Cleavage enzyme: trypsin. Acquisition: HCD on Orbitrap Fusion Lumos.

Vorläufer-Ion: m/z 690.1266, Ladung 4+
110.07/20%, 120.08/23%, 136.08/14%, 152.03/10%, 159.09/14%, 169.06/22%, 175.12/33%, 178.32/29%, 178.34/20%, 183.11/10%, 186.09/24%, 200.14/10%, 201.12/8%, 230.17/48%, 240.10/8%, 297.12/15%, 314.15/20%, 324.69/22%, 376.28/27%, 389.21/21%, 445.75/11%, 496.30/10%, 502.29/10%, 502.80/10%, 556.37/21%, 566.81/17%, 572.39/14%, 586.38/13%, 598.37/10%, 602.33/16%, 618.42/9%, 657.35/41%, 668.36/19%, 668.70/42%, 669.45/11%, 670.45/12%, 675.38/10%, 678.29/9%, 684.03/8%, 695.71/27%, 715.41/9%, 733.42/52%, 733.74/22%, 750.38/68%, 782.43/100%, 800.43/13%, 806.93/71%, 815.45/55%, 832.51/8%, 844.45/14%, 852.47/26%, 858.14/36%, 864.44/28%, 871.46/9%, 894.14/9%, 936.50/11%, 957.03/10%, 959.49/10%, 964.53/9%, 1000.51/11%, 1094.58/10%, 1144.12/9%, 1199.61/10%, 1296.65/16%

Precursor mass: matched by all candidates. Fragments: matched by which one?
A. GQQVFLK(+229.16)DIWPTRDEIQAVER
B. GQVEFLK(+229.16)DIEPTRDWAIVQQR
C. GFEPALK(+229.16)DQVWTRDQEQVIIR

Pick A, GQQVFLK(+229.16)DIWPTRDEIQAVER.

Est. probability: 99%
Peak labels:
imm. F: 120.08
imm. W: 159.09
b2-17: 169.06
y1: 175.12
b2: 186.09
intact tag: 230.17
b3-17: 297.12
b3: 314.15
internal LK(+229.16)D: 586.38
y5: 602.33
internal FLK(+229.16): 618.42
y11^2: 657.35
y15^3: 695.71
y6: 715.41
y12^2: 750.38
y17^3: 782.43
y13^2: 806.93
y18^3: 815.45
y7: 844.45
y19^3: 858.14
y14^2: 864.44
y8: 959.49
y10-17: 1199.61
y11-17: 1296.65